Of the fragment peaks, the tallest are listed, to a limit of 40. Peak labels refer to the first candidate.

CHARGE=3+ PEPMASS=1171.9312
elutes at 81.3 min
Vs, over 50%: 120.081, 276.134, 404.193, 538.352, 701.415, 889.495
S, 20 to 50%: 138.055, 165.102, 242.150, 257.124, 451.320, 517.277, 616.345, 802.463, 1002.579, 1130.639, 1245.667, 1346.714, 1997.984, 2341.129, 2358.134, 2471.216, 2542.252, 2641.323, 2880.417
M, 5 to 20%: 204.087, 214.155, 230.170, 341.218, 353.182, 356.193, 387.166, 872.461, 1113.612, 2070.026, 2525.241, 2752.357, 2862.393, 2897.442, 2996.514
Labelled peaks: {"451.32": "y1", "538.35": "y2", "701.42": "y3", "802.46": "y4", "889.50": "y5", "1002.58": "y6", "1130.64": "y7", "1245.67": "y8", "1346.71": "y9", "2070.03": "y15", "276.13": "b2", "404.19": "b3", "517.28": "b4", "616.35": "b5", "872.46": "b7", "1113.61": "y7-NH3", "2341.13": "y18-H2O", "2525.24": "y20-H2O", "2752.36": "y22-H2O", "2880.42": "y23-H2O", "387.17": "b3-NH3", "214.16": "internal QL-CO", "242.15": "internal QL", "257.12": "internal QQ", "341.22": "internal QLV", "356.19": "internal VQQ", "120.08": "imm F"}
Top hit: FQQLVQQVALGTMAHC(+57.02)QNLTDQLSTYSK(+304.21)
Estimated probability: 99%
Elemental formula: C146[13C]7H246N40[15N]2O48S2
Calculated mass: 3512.7717 Da
Precursor mass error: +0.0 ppm
Share of listed intensity explained: 77%
Cleavages seen: 15 of 27
Species: Rattus norvegicus
Order taken from the database: F1-Q2, V8-M13, A14-L19

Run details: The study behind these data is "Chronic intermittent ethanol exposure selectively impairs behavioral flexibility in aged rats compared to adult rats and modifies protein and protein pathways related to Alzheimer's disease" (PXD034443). Sample origin: Rattus norvegicus. Sample details: material: hippocampus; time: young adult (8 weeks old at start); tmt mix: ethanol gavage and water gavage rats; fraction: 13. Proteins were cut into peptides with trypsin. Data acquired on Q Exactive HF.